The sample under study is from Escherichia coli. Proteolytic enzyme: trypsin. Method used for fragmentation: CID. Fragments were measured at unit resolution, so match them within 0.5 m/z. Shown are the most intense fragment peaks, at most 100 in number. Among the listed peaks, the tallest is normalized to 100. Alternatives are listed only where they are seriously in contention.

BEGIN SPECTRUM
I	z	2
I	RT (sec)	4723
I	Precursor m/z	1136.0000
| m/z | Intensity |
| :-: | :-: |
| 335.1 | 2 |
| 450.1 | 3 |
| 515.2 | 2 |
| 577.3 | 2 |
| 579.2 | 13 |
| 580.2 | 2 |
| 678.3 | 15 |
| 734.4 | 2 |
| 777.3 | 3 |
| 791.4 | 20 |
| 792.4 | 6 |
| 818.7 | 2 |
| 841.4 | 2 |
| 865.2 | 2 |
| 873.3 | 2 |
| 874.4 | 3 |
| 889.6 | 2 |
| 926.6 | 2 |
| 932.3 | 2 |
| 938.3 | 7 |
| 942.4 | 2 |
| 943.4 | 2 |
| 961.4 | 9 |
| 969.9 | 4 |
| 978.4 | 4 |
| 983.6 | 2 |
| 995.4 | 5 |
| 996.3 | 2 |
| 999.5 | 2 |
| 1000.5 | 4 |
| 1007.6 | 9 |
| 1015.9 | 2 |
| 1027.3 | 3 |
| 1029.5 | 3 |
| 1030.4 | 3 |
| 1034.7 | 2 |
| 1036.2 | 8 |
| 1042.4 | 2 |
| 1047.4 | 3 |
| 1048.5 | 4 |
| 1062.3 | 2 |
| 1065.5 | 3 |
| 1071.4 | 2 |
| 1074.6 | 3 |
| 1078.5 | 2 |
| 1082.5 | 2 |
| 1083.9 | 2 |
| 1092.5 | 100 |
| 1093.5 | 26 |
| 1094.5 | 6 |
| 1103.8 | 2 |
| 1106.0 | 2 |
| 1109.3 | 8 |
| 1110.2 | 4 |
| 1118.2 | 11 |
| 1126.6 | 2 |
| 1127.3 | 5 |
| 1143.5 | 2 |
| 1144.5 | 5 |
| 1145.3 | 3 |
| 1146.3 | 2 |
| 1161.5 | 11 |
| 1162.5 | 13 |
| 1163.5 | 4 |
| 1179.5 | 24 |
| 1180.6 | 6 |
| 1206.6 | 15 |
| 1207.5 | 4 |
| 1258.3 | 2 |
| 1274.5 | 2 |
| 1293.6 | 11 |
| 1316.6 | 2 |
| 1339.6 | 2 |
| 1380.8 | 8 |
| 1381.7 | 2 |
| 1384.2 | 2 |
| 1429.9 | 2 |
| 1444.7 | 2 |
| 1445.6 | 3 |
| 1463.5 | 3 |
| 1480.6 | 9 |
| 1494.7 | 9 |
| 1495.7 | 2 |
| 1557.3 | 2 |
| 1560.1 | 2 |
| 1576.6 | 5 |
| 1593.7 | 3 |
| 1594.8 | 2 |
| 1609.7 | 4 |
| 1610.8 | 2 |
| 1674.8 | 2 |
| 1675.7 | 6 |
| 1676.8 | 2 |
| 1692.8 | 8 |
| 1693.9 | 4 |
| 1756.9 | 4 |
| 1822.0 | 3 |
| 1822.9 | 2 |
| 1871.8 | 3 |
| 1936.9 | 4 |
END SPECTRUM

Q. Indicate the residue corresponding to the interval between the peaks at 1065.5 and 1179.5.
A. It works out to 114.0, which fits asparagine (N) (residue mass 114.0).

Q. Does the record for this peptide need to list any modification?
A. Yes. Mods: carbamidomethylation on C19.

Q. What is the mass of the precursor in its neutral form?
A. 2269.985 Da, obtained as 2 × (m/z − 1.00728).

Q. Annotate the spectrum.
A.
* 335.1 = y2 +C(+57.02)R
* 450.1 = y3 +D
* 579.2 = y4 +E
* 678.3 = y5 +V
* 791.4 = y6 +L
* 995.4 = y8 +GF
* 1092.5 = y9 +P
* 1206.6 = y10 +N
* 1293.6 = y11 +S
* 1494.7 = y13 +NS
* 1609.7 = y14 +D
* 1756.9 = y15 +F
* 1871.8 = y16 +D
* 1000.5 = y17++ +Q
* 1036.2 = y18++ +A
* 515.2 = b5
* 777.3 = b7 +FD
* 1065.5 = b10 +NSS
* 1179.5 = b11 +N
* 1480.6 = b14 +PGF
* 1593.7 = b15 +L
* 1692.8 = b16 +V
* 1936.9 = b18 +ED
* 1074.6 = y9-H2O
* 873.3 = b8-H2O
* 874.4 = b8-NH3
* 961.4 = b9-NH3
* 1047.4 = b10-H2O
* 1048.5 = b10-NH3
* 1161.5 = b11-H2O
* 1162.5 = b11-NH3
* 1316.6 = b13-NH3
* 1463.5 = b14-NH3
* 1576.6 = b15-NH3
* 1674.8 = b16-H2O
* 1675.7 = b16-NH3
* 580.2 = y4 13C
* 792.4 = y6 13C
* 996.3 = y8 13C
* 1093.5 = y9 13C
* 1163.5 = b11-NH3 13C
* 1180.6 = b11 13C
* 1207.5 = y10 13C
* 1495.7 = y13 13C
* 1594.8 = b15 13C
* 1610.8 = y14 13C
* 1676.8 = b16-NH3 13C
* 1693.9 = b16 13C

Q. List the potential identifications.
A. SLAQDFDNSSNPGFLVEDC(+57.02)R
Estimated confidence: 99%
Competing matches: -

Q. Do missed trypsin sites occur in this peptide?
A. Zero.

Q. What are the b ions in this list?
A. b5, b7, b10, b11, b14, b15, b16 and b18.

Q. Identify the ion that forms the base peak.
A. Peak m/z 1092.5 -> y9: the last 9 residues (PGFLVEDCR), charge 1+.